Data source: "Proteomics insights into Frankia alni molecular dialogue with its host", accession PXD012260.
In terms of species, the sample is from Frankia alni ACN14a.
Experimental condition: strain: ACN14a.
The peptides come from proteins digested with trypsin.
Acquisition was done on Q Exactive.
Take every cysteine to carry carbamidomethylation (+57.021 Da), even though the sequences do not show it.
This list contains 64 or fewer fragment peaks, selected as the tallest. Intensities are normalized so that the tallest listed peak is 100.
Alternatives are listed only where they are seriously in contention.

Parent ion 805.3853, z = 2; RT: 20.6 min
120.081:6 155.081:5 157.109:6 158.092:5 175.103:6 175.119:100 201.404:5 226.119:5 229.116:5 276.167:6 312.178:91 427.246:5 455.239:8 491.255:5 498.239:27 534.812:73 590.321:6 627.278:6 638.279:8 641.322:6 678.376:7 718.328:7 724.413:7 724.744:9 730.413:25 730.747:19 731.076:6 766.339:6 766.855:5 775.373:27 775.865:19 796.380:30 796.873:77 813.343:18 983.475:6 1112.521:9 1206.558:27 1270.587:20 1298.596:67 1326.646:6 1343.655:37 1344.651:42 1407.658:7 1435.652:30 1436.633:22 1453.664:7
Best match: VAFHWRGEEGEHR
Estimated probability: 0.99
Alternative assignments: none found
Molecular formula: C71H100N24O20
Precursor error: +0.9 ppm
Bond coverage: 7 of 12
Source protein: Acetate--CoA ligase (acs, Q0RDF8)
Residues: 134-146
Observed mass: 1608.756 Da
Stretches of unproven order: V1-H4, G7-E8, G10-E11
Annotation: y1 (175.119); y2 (312.178); precursor-NH3++ (796.873); b11 (1298.596); b12 (1435.652); precursor-H2O++ (796.380); y4 (498.239); a11 (1270.587); y7 (813.343); b9 (1112.521); b4 (455.239); y10-NH3++ (638.279); b12++ (718.328); a12 (1407.658); y5 (627.278); b5 (641.322); imm(F) (120.081); y1-H2O (157.109); b8 (983.475); y1-NH3 (158.092); a4 (427.246)